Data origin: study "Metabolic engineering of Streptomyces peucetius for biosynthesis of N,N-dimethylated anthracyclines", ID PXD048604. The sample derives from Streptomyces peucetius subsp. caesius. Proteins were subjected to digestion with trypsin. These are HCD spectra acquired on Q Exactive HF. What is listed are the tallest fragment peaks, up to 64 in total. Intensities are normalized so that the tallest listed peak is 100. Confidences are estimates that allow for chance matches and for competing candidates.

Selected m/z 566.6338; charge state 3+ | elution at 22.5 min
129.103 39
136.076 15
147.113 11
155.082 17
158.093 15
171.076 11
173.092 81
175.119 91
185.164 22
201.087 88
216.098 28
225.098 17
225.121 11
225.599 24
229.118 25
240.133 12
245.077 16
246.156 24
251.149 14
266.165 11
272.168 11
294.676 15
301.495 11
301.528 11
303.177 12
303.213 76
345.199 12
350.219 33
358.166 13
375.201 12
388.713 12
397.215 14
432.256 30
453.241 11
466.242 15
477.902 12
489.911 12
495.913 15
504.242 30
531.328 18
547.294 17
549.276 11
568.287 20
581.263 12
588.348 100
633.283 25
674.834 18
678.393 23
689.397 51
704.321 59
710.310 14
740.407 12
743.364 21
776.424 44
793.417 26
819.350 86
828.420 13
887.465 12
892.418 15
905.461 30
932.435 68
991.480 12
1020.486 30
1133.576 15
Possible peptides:
- VLHSQIDESTGVEKR [0.99]
Modified residues: none
Elemental formula: C71H120N22O26
Precursor mass error: +3.0 ppm
Bond coverage: 12 of 14
Neutral mass: 1696.880 Da
Residues the ladder does not order: V1-L2, S4-Q5
Fragment annotation: 158.09 -> y1-NH3; 175.12 -> y1; 185.16 -> a2; 216.10 -> int. SQ; 225.10 -> int. HS; 229.12 -> int. ID; 245.08 -> int. DE; 251.15 -> int. LH; 266.17 -> y4 2+; 294.68 -> y5 2+; 303.21 -> y2; 345.20 -> y6 2+; 350.22 -> b3; 388.71 -> y7 2+; 397.22 -> b7 2+; 432.26 -> y3; 453.24 -> y8 2+; 466.24 -> int. LHSQ; 495.91 -> y13 3+; 531.33 -> y4; 547.29 -> b5-H2O; 588.35 -> y5; 674.83 -> y12 2+; 678.39 -> b6; 689.40 -> y6; 743.36 -> y13 2+; 776.42 -> y7; 793.42 -> b7; 887.47 -> y8-H2O; 905.46 -> y8; 991.48 -> b9-H2O; 1020.49 -> y9; 1133.58 -> y10
Probable co-eluting peptide: AELDAEEEAR (2+), giving 201.09 -> b2; 246.16 -> y2; 504.24 -> y4; 633.28 -> y5; 704.32 -> y6; 819.35 -> y7; 932.44 -> y8